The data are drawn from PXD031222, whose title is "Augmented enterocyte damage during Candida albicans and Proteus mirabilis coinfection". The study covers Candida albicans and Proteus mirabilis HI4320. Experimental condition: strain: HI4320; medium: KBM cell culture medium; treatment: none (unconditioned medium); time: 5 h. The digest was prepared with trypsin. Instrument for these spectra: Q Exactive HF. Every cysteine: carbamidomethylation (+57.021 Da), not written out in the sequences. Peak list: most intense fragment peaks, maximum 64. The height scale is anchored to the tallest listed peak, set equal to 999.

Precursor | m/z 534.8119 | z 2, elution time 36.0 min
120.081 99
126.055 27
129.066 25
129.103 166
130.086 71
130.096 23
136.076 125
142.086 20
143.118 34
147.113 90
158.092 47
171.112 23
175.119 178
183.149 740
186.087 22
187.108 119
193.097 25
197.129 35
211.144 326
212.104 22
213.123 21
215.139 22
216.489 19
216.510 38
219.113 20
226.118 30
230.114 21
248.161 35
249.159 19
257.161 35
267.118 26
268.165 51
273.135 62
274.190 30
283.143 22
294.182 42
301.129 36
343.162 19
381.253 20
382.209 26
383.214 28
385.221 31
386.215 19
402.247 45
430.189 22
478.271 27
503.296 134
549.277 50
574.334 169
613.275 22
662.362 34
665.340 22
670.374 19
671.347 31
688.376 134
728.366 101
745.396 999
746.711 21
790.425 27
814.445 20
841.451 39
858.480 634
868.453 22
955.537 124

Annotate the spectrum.
745.40 is y7; 183.15 is a2; 858.48 is y8; 211.14 is b2; 175.12 is y1; 574.33 is y5; 503.30 is y4; 688.38 is y6; 955.54 is y9; 728.37 is y7-NH3; 268.17 is internal PLG; 158.09 is y1-NH3; 402.25 is y3; 841.45 is y8-NH3; 257.16 is y2-NH3; 143.12 is internal LG-CO; 385.22 is y3-NH3; 671.35 is y6-NH3; 274.19 is y2; 478.27 is y9^2; 382.21 is internal PLGN; 171.11 is internal LG; 212.10 is internal TQ-H2O; 186.09 is internal NA; 230.11 is internal TQ; 381.25 is b4; 670.37 is y6-H2O

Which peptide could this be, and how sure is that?
LPLGNATQVR
Estimated probability: 0.99

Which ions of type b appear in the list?
b2 and b4.